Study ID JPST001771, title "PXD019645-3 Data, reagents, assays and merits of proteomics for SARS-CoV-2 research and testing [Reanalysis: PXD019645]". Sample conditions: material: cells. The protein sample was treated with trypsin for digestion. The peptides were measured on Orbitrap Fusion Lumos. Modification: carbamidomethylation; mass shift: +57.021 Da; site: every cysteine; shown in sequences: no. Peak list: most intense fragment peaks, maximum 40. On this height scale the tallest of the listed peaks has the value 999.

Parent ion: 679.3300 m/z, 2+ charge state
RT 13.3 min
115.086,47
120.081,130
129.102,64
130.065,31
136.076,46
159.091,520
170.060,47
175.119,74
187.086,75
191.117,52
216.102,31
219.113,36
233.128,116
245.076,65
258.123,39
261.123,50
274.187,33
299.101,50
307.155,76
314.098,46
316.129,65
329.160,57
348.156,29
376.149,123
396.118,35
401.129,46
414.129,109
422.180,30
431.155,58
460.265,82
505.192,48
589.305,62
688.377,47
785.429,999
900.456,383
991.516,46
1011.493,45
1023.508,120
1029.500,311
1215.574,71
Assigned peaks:
mz,ion
175.119,y1
274.187,y2
460.265,y3
589.305,y4
688.377,y5
785.429,y6
900.456,y7
1029.500,y8
1215.574,y9
329.160,b3
1011.493,y8-H2O
115.086,a2
245.076,internal-ED
258.123,internal-AW
316.129,internal-WE
431.155,internal-WED
159.091,immonium W
Shortlist:
1. AAWEDPVEWVR - very strong, 99%
Mods: none
Calculated monoisotopic mass: 1356.6463 Da
Precursor mass error: -0.6 ppm
Intensity explained: 67%
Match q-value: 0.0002
Neutral mass: 1356.645 Da
Order taken from the database: none